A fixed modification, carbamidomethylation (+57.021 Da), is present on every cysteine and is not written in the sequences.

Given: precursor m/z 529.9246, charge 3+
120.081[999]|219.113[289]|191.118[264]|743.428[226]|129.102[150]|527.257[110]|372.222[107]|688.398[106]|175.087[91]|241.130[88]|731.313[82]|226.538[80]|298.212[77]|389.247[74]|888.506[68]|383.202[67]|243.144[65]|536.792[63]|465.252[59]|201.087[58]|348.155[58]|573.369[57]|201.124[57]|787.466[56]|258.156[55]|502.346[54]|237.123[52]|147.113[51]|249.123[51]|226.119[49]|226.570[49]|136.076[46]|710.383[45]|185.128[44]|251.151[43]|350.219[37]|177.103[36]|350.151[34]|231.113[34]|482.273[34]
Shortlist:
1. TRPGDM(ox)GFDIVHLN | fairly high, 90%
Mods: oxidation on M6
Mass error: +0.5 ppm
Matched intensity: 37%
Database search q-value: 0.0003
Specificity: one end was not made by the enzyme
Order taken from the database: T1-R2, P3-D5, M6-G7, D9-I10, H12-N14
Fragment matches: Imm-F = 120.081, b(5) = 527.257, b(2)-NH3 = 241.130, b(7) = 731.313, y(3) = 383.202, b(2) = 258.156, y(6) = 710.383, int IVH = 350.219, y(4) = 482.273

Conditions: Sample origin: Fervidobacterium changbaicum. Sample conditions: strain: CBS-1; genome: CP026721. Protease for the digest: trypsin. The instrument in this experiment was Orbitrap Exploris 480.